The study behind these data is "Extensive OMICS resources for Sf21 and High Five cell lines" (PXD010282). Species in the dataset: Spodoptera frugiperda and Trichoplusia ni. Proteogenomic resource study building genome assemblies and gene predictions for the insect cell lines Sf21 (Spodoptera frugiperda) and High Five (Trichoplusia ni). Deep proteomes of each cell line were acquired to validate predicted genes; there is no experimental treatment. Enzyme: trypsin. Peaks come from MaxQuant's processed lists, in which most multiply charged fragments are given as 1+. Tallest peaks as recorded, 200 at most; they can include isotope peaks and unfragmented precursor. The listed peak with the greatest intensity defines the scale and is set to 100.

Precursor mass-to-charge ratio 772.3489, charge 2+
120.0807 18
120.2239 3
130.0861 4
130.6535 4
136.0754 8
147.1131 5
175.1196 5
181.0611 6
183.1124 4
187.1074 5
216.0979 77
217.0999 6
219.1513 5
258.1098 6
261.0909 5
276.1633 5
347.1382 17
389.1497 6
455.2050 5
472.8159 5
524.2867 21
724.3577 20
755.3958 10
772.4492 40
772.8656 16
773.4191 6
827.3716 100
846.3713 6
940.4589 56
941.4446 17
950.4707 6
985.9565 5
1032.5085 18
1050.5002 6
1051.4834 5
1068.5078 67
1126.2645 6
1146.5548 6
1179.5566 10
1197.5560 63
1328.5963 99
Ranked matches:
1. SQMEQICAETFTR (confident, 99%)
Formula: C63H102N18O23S2; Bond coverage: 9 of 12; Order not fixed by the main ion series: S1-Q2, A8-E9, T10-F11
Interpreted peaks: {"120.0807": "F immonium", "175.1196": "y1", "216.0979": "b2", "217.0999": "IC internal", "258.1098": "EQ internal", "261.0909": "ME internal", "276.1633": "y2", "347.1382": "b3", "389.1497": "QME internal", "524.2867": "y4", "724.3577": "y6", "827.3716": "y7", "940.4589": "y8", "1050.5002": "y9-H2O", "1051.4834": "y9-NH3", "1068.5078": "y9", "1179.5566": "y10-H2O", "1197.5560": "y10", "1328.5963": "y11"}